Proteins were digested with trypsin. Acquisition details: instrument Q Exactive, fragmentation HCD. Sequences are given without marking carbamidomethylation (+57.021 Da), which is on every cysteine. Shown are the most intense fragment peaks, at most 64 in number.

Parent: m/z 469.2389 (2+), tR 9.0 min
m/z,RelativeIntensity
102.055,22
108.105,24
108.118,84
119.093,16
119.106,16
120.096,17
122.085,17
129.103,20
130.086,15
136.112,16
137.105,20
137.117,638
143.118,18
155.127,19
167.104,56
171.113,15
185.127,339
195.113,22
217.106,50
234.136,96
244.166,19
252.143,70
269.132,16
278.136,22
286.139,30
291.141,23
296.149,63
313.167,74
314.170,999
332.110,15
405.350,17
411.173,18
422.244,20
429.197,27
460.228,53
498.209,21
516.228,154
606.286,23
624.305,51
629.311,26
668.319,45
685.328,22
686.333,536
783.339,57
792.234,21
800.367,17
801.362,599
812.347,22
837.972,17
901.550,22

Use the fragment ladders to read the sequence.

Given a precursor m/z of 469.2389 and a charge of 2+, the neutral mass equals 936.463 Da.

Starting from water plus a proton (19.018), the y series reads from the C-terminus:
y1 185.127: +166.109 = R(+10.01)
y2 314.170: +129.043 = E
y3 429.197: +115.027 = D
y4 516.228: +87.031 = S
y5 629.311: +113.083 = L/I
y6 686.333: +57.022 = G
y7 801.362: +115.029 = D
End of the y ladder to MH+: 136.11 = K(+8.01)

The b ions, taken from the N-terminus, build up from a proton (1.007):
b 252.143: +251.136 = a gap, not read here
b 422.244: +170.101 = possibly A + V, or G + L/I
b 624.305: +202.061 = possibly A + M, or D + S
How far from the last b ion to MH+ minus water? 295.15 = a gap, not read here

The matched peptide reads K(+8)DGLSDER(+10) and has a calculated mass of 936.463 Da. Caveat: nothing in these steps tells L from I.

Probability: 0.99
Fragment ions: 185.127 -> y1, 314.170 -> y2, 429.197 -> y3, 516.228 -> y4, 629.311 -> y5, 686.333 -> y6, 801.362 -> y7, 252.143 -> b2, 422.244 -> b4, 624.305 -> b6, 668.319 -> y6-H2O, 234.136 -> b2-H2O, 143.118 -> int GL-CO, 171.113 -> int GL, 286.139 -> int DGL, 332.110 -> int SDE, 102.055 -> immonium E